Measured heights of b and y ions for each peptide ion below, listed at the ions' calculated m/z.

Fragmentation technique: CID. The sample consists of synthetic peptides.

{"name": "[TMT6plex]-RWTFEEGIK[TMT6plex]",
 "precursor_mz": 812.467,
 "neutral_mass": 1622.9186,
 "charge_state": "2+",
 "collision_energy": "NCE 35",
 "peaks": [[546.381, 100, "y3"], [1078.552, 70, "b6"], [376.276, 61, "y1"], [675.424, 48, "y4"], [949.509, 48, "b5"], [1238.662, 45, "y8"], [1248.657, 30, "b8"], [386.271, 23, "b1"], [951.535, 19, "y6"], [1052.583, 16, "y7"], [1135.573, 12, "b7"], [568.290, 7, "b7^2+"], [572.351, 7, "b2"], [489.360, 6, "y2"], [619.835, 5, "y8^2+"], [673.398, 5, "b3"], [539.780, 3, "b6^2+"], [820.467, 3, "b4"], [475.258, 2, "b5^2+"], [624.832, 2, "b8^2+"]]}

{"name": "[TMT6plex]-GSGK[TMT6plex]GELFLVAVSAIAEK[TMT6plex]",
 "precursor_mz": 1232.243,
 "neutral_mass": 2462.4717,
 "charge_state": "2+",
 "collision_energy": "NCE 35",
 "peaks": [[1446.872, 100, "b10"], [1017.614, 94, "y8"], [1616.978, 83, "b12"], [847.509, 74, "y6"], [1517.909, 64, "b11"], [1347.804, 58, "b9"], [974.567, 52, "b6"], [576.355, 51, "y3"], [1888.131, 50, "b15"], [946.577, 46, "y7"], [759.458, 45, "b11^2+"], [1087.651, 42, "b7"], [1116.683, 41, "y9"], [1489.919, 38, "y12"], [1376.835, 36, "y11"], [723.940, 32, "b10^2+"], [760.477, 32, "y5"], [808.992, 32, "b12^2+"], [1675.983, 30, "y14"], [1234.720, 26, "b8"], [674.405, 25, "b9^2+"], [1959.168, 25, "b16"], [1704.010, 23, "b13"], [689.440, 22, "y4"], [1089.151, 22, "y17^2+"], [376.276, 21, "y1"], [505.318, 21, "y2"], [788.503, 20, "b4"], [852.508, 19, "b13^2+"], [1775.047, 18, "b14"], [1044.609, 17, "b17^2+"], [980.088, 16, "b16^2+"], [944.569, 11, "b15^2+"], [1045.635, 11, "y16^2+"], [1618.962, 11, "y13"], [845.525, 9, "b5"], [888.027, 9, "b14^2+"], [1017.124, 9, "y15^2+"], [688.921, 4, "y11^2+"], [431.245, 2, "b3"], [745.463, 2, "y12^2+"], [838.495, 2, "y14^2+"], [558.845, 1, "y9^2+"]]}

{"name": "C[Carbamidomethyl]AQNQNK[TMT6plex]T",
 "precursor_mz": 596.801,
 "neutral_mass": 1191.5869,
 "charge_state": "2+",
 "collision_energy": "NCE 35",
 "peaks": [[537.272, 100, "b7^2+"], [481.267, 58, "y6^2+"], [591.366, 57, "y3"], [833.468, 57, "y5"], [477.323, 36, "y2"], [719.425, 36, "y4"], [360.134, 32, "b3"], [474.177, 21, "b4"], [716.278, 12, "b6"], [961.526, 12, "y6"], [516.785, 9, "y7^2+"], [232.075, 6, "b2"], [602.235, 4, "b5"]]}

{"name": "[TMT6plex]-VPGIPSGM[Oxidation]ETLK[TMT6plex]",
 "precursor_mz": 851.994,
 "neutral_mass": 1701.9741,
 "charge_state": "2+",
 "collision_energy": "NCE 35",
 "peaks": [[687.879, 100, "y11^2+"], [1374.750, 86, "y11"], [1107.592, 56, "y8"], [329.239, 53, "b1"], [596.397, 47, "b4"], [554.299, 28, "y8^2+"], [376.276, 9, "y1"], [483.313, 9, "b3"], [590.407, 9, "y3"], [1327.713, 5, "b11"], [489.360, 4, "y2"], [719.450, 3, "y4"], [923.507, 3, "y6"], [1113.581, 3, "b9"], [610.842, 2, "y9^2+"], [780.482, 2, "b6"], [1010.539, 2, "y7"], [1214.629, 2, "b10"], [1277.697, 2, "y10"], [426.291, 1, "b2"], [1220.676, 1, "y9"]]}

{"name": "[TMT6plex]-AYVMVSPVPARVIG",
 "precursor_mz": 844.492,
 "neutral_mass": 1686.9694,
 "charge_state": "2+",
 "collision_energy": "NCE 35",
 "peaks": [[895.536, 100, "y9"], [806.976, 91, "b13^2+"], [793.448, 89, "b5"], [694.380, 86, "b4"], [1125.645, 80, "y11"], [808.504, 78, "y8"], [700.900, 72, "b11^2+"], [563.339, 65, "b3"], [464.271, 57, "b2"], [994.604, 57, "y10"], [1076.601, 56, "b8"], [880.480, 54, "b6"], [750.434, 43, "b12^2+"], [1224.713, 43, "y12"], [1387.777, 38, "y13"], [612.383, 33, "y6"], [301.207, 26, "b1"], [711.451, 7, "y7"], [515.330, 5, "y5"], [444.293, 4, "y4"], [977.533, 4, "b7"], [1244.691, 3, "b10"], [1173.654, 1, "b9"]]}

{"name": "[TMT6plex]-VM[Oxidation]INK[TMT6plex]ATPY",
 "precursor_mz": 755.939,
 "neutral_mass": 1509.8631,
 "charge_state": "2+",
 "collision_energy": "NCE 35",
 "peaks": [[616.875, 100, "b7^2+"], [665.402, 10, "b8^2+"], [566.352, 8, "b6^2+"], [329.239, 5, "b1"], [530.833, 5, "b5^2+"], [279.134, 4, "y2"], [1182.639, 4, "y8"], [1232.744, 4, "b7"], [476.274, 3, "b2"], [703.401, 3, "b4"], [922.520, 3, "y6"], [461.763, 2, "y6^2+"], [1035.604, 2, "y7"], [1131.696, 2, "b6"], [380.182, 1, "y3"], [589.358, 1, "b3"], [808.477, 1, "y5"]]}

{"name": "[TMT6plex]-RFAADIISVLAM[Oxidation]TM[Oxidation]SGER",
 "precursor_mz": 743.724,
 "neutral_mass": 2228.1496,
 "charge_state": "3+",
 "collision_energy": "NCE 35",
 "peaks": [[658.400, 100, "b10^2+"], [395.724, 81, "b5^2+"], [914.371, 76, "y8"], [601.858, 75, "b9^2+"], [1027.455, 64, "y9"], [693.919, 59, "b11^2+"], [696.298, 46, "y6"], [552.324, 41, "b8^2+"], [843.333, 37, "y7"], [508.808, 29, "b7^2+"], [817.961, 29, "b13^2+"], [963.505, 29, "b16^2+"], [767.437, 27, "b12^2+"], [891.478, 25, "b14^2+"], [903.525, 22, "b6"], [448.215, 20, "y4"], [452.266, 19, "b6^2+"], [595.250, 19, "y5"], [663.823, 15, "y12^2+"], [720.365, 15, "y13^2+"], [790.441, 15, "b5"], [1016.609, 15, "b7"], [514.231, 14, "y9^2+"], [1202.709, 12, "b9"], [604.377, 10, "b3"], [813.397, 10, "y15^2+"], [934.994, 10, "b15^2+"], [1213.555, 10, "y11"], [1103.641, 8, "b8"], [361.183, 7, "y3"], [457.689, 7, "y8^2+"], [563.765, 7, "y10^2+"], [607.281, 7, "y11^2+"], [675.414, 7, "b4"], [1126.523, 7, "y10"], [1315.794, 7, "b10"], [1439.723, 7, "y13"], [386.271, 5, "b1"], [777.879, 5, "y14^2+"], [304.162, 3, "y2"], [422.170, 3, "y7^2+"], [533.340, 3, "b2"], [848.916, 3, "y16^2+"], [922.450, 2, "y17^2+"], [1326.639, 2, "y12"], [1386.831, 2, "b11"]]}

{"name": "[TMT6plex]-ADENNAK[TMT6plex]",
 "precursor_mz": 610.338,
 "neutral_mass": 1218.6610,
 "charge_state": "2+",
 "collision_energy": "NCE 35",
 "peaks": [[416.234, 100, "b2"], [804.441, 78, "y5"], [675.399, 34, "y4"], [376.276, 32, "y1"], [545.277, 32, "b3"], [919.468, 30, "y6"], [447.313, 21, "y2"], [773.363, 21, "b5"], [844.400, 20, "b6"], [561.356, 19, "y3"], [659.320, 18, "b4"], [301.207, 17, "b1"]]}

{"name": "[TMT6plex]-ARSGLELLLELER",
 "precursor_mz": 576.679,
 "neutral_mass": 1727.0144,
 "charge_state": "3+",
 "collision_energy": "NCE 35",
 "peaks": [[656.395, 100, "b10^2+"], [777.459, 95, "b12^2+"], [535.332, 76, "b8^2+"], [422.248, 68, "b6^2+"], [659.372, 54, "y5"], [712.937, 52, "b11^2+"], [478.790, 49, "b7^2+"], [591.874, 48, "b9^2+"], [417.246, 44, "y3"], [546.288, 39, "y4"], [772.456, 27, "y6"], [885.540, 23, "y7"], [714.446, 17, "b5"], [175.119, 15, "y1"], [357.727, 8, "b5^2+"], [301.207, 7, "b1"], [544.340, 7, "b3"], [592.848, 7, "y10^2+"], [956.573, 7, "b7"], [229.158, 5, "b2^2+"], [843.489, 5, "b6"], [1069.657, 5, "b8"], [304.162, 3, "y2"], [457.308, 3, "b2"], [507.795, 3, "y8^2+"], [1184.688, 3, "y10"], [1311.783, 3, "b10"], [272.674, 2, "b3^2+"], [330.190, 2, "y5^2+"], [443.274, 2, "y7^2+"], [564.337, 2, "y9^2+"], [601.362, 2, "b4"], [1014.583, 2, "y8"], [1182.741, 2, "b9"], [1271.721, 2, "y11"], [386.732, 1, "y6^2+"], [1127.667, 1, "y9"]]}

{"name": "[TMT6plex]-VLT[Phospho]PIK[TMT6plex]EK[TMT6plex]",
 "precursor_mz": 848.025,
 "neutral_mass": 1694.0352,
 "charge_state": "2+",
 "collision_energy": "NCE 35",
 "peaks": [[1072.713, 100, "y5"], [660.391, 15, "b7^2+"], [376.276, 8, "y1"], [720.389, 8, "b4"], [329.239, 6, "b1"], [442.323, 5, "b2"], [536.860, 5, "y5^2+"], [862.576, 5, "y3"], [505.318, 4, "y2"], [833.474, 4, "b5"], [1319.774, 4, "b7"], [683.909, 3, "y7^2+"], [623.337, 2, "b3"], [1190.731, 2, "b6"], [1366.811, 2, "y7"], [595.869, 1, "b6^2+"], [975.660, 1, "y4"], [1253.727, 1, "y6"]]}

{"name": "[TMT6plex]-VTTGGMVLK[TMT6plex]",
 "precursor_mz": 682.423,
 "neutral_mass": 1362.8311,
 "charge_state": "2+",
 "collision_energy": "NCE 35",
 "peaks": [[1035.607, 100, "y8"], [376.276, 54, "y1"], [776.417, 53, "b6"], [489.360, 46, "y2"], [833.512, 46, "y6"], [875.486, 43, "b7"], [329.239, 41, "b1"], [934.559, 39, "y7"], [588.355, 38, "b4"], [988.570, 36, "b8"], [430.286, 24, "b2"], [645.377, 20, "b5"], [531.334, 19, "b3"], [719.469, 12, "y4"]]}

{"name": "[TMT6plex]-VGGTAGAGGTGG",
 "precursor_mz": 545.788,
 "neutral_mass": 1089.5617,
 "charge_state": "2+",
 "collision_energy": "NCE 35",
 "peaks": [[743.425, 100, "b7"], [476.210, 80, "y7"], [443.282, 75, "b3"], [615.366, 65, "b5"], [857.468, 45, "b9"], [348.151, 40, "y5"], [800.446, 30, "b8"], [329.239, 25, "b1"], [762.338, 20, "y11"], [234.108, 15, "y3"], [291.130, 15, "y4"], [419.188, 15, "y6"], [672.388, 15, "b6"], [386.260, 10, "b2"], [648.295, 5, "y9"], [958.516, 5, "b10"]]}

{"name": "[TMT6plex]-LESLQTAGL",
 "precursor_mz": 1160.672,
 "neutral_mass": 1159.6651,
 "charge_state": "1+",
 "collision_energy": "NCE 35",
 "peaks": [[800.472, 100, "b5"], [901.519, 94, "b6"], [972.556, 64, "b7"], [672.413, 53, "b4"], [559.329, 44, "b3"], [472.297, 33, "b2"], [1029.578, 28, "b8"], [689.383, 19, "y7"], [343.254, 14, "b1"], [818.425, 11, "y8"], [602.351, 8, "y6"], [489.267, 6, "y5"]]}

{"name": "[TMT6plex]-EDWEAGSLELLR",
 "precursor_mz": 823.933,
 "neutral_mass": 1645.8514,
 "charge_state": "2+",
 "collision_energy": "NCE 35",
 "peaks": [[474.240, 100, "b2"], [1173.626, 86, "y10"], [789.362, 74, "b4"], [858.504, 59, "y8"], [860.399, 50, "b5"], [1246.579, 34, "b9"], [987.547, 29, "y9"], [787.467, 27, "y7"], [917.420, 21, "b6"], [1288.653, 20, "y11"], [359.213, 19, "b1"], [1004.452, 17, "b7"], [401.287, 16, "y3"], [660.319, 14, "b3"], [1472.747, 11, "b11"], [530.330, 9, "y4"], [1359.663, 9, "b10"], [365.727, 8, "y6^2+"], [643.414, 8, "y5"], [730.446, 8, "y6"], [1117.536, 7, "b8"], [587.317, 5, "y10^2+"], [644.830, 5, "y11^2+"], [288.203, 2, "y2"], [494.277, 2, "y9^2+"], [394.237, 1, "y7^2+"]]}